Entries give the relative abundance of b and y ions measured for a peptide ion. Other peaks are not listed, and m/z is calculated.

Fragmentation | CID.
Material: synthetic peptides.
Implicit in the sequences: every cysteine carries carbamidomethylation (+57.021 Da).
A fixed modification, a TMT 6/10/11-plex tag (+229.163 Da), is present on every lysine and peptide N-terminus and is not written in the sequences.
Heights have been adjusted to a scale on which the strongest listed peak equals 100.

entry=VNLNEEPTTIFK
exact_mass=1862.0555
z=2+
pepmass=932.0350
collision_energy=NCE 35
m/e;RA;Annotation
329.239;21;b1
376.276;34;y1
443.282;39;b2
523.344;72;y2
556.366;28;b3
636.428;23;y3
670.409;40;b4
737.476;21;y4
799.451;100;b5
838.524;9;y5
935.576;26;y6
1025.547;4;b7
1064.619;43;y7
1126.594;7;b8
1193.661;24;y8
1227.642;13;b9
1307.704;36;y9
1340.726;23;b10
1420.788;12;y10
1487.794;16;b11
1534.831;30;y11

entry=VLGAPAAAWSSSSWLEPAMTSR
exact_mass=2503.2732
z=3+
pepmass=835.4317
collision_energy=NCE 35
m/e;RA;Annotation
262.151;2;y2
329.239;6;b1
363.199;12;y3
442.323;6;b2
494.239;3;y4
499.344;4;b3
545.771;2;y9(2+)
565.276;1;y5
570.381;21;b4
589.287;3;y10(2+)
632.803;2;y11(2+)
662.329;100;y6
667.434;2;b5
676.319;2;y12(2+)
719.835;3;y13(2+)
738.471;8;b6
791.372;98;y7
809.508;30;b7
812.875;11;y14(2+)
848.393;4;y15(2+)
880.545;26;b8
904.456;30;y8
1031.986;2;y20(2+)
1066.625;21;b9
1090.535;11;y9
1153.657;4;b10
1177.567;4;y10
1240.689;3;b11
1264.599;4;y11
1327.721;3;b12
1351.631;2;y12
1414.753;3;b13
1842.959;1;b16

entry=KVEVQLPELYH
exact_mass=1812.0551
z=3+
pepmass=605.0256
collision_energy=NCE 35
m/e;RA;Annotation
319.140;6;y2
408.273;7;b3(2+)
432.224;3;y3
457.807;3;b4(2+)
521.837;13;b5(2+)
564.290;3;y9(2+)
578.379;50;b6(2+)
587.428;2;b1
626.905;3;b7(2+)
658.320;5;y5
691.426;81;b8(2+)
747.968;100;b9(2+)
771.404;1;y6
815.539;15;b3
829.500;60;b10(2+)
914.608;1;b4
998.531;1;y8
1042.666;3;b5
1155.750;10;b6

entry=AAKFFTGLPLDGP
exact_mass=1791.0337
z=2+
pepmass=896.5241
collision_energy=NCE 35
m/e;RA;Annotation
288.119;3;y3
301.207;3;b1
401.203;2;y4
498.256;45;y5
562.847;7;b6(2+)
591.358;23;b7(2+)
611.340;8;y6
647.900;100;b8(2+)
668.361;8;y7
696.426;21;b9(2+)
710.906;3;y11(2+)
729.502;5;b3
746.424;2;y12(2+)
752.968;85;b10(2+)
769.409;10;y8
810.482;14;b11(2+)
838.992;46;b12(2+)
876.571;5;b4
916.477;2;y9
1023.639;8;b5
1124.687;8;b6
1181.708;12;b7
1294.792;92;b8
1391.845;2;b9
1491.841;2;y12
1504.929;2;b10
1619.956;1;b11

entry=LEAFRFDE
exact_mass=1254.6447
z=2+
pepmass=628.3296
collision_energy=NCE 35
m/e;RA;Annotation
263.087;3;y2
343.254;9;b1
410.156;3;y3
423.755;8;b5(2+)
472.297;8;b2
497.290;3;b6(2+)
543.334;7;b3
554.803;100;b7(2+)
566.257;2;y4
690.402;6;b4
713.325;2;y5
784.362;10;y6
913.405;12;y7

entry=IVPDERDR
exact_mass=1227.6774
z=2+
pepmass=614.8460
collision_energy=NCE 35
m/e;RA;Annotation
175.119;15;y1
288.148;3;y4(2+)
290.146;5;y2
343.254;21;b1
345.662;7;y5(2+)
394.188;3;y6(2+)
442.323;34;b2
443.723;12;y7(2+)
446.247;3;y3
470.277;7;b6(2+)
527.790;50;b7(2+)
539.375;23;b3
575.290;66;y4
654.402;100;b4
690.317;5;y5
783.445;17;b5
787.369;13;y6
886.438;7;y7
939.546;5;b6
1054.573;83;b7

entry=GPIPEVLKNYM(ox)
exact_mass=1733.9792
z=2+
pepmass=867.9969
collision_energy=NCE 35
m/e;RA;Annotation
287.192;10;b1
329.117;1;y2
384.244;3;b2
443.159;1;y3
457.254;1;y5(2+)
497.328;54;b3
594.381;4;b4
619.836;8;y8(2+)
646.921;43;b8(2+)
676.378;2;y9(2+)
703.942;34;b9(2+)
723.424;31;b5
724.905;9;y10(2+)
785.474;100;b10(2+)
800.417;31;y4
822.492;20;b6
913.501;8;y5
935.576;13;b7
1012.570;10;y6
1141.612;2;y7
1238.665;40;y8
1292.834;3;b8
1406.877;2;b9
1448.802;7;y10

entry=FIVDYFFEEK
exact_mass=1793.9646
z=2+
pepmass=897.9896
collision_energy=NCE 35
m/e;RA;Annotation
376.276;17;y1
377.239;26;b1
490.323;31;b2
505.318;17;y2
589.391;20;b3
634.361;13;y3
704.418;100;b4
781.429;22;y4
867.481;20;b5
928.498;23;y5
1014.550;18;b6
1091.561;86;y6
1161.618;10;b7
1206.588;35;y7
1290.661;14;b8
1305.656;33;y8
1418.740;22;y9
1419.703;22;b9

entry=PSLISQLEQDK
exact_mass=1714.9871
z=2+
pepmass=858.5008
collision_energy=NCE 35
m/e;RA;Annotation
376.276;79;y1
414.255;23;b2
491.303;11;y2
527.339;58;b3
619.361;32;y3
640.423;67;b4
727.455;20;b5
748.404;22;y4
861.488;4;y5
968.598;31;b7
989.547;13;y6
1076.578;99;y7
1097.640;35;b8
1189.663;44;y8
1225.699;17;b9
1302.747;12;y9
1340.726;100;b10
1389.779;5;y10

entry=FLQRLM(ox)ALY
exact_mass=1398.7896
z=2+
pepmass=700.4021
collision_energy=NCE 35
m/e;RA;Annotation
295.165;6;y2
377.239;14;b1
387.745;9;b4(2+)
444.287;6;b5(2+)
455.744;1;y7(2+)
490.323;9;b2
513.238;10;y4
517.805;9;b6(2+)
553.323;25;b7(2+)
609.865;100;b8(2+)
618.381;25;b3
626.322;8;y5
774.482;5;b4
782.423;3;y6
887.566;3;b5
910.482;7;y7
1023.566;13;y8
1034.602;3;b6
1105.639;3;b7

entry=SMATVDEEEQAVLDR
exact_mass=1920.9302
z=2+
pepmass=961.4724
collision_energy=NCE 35
m/e;RA;Annotation
290.146;1;y2
317.202;12;b1
403.230;5;y3
448.243;21;b2
502.298;5;y4
519.280;25;b3
573.336;8;y5
602.278;10;y10(2+)
620.328;31;b4
701.394;32;y6
702.336;14;y12(2+)
719.396;29;b5
737.855;2;y13(2+)
830.437;26;y7
834.423;100;b6
963.465;6;b7
1088.522;72;y9
1092.508;24;b8
1203.549;35;y10
1221.551;19;b9
1302.617;18;y11
1349.609;11;b10
1403.665;23;y12
1420.646;12;b11
1474.702;18;y13
1519.715;13;b12
1605.742;13;y14
1632.799;4;b13
1747.826;34;b14

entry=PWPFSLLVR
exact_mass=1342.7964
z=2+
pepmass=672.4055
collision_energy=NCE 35
m/e;RA;Annotation
274.187;2;y2
327.223;2;b1
387.271;2;y3
500.355;3;y4
513.302;45;b2
587.388;5;y5
610.355;2;b3
734.456;5;y6
757.423;9;b4
831.509;100;y7
844.456;18;b5
957.540;36;b6
1017.588;18;y8
1070.624;38;b7
1169.692;30;b8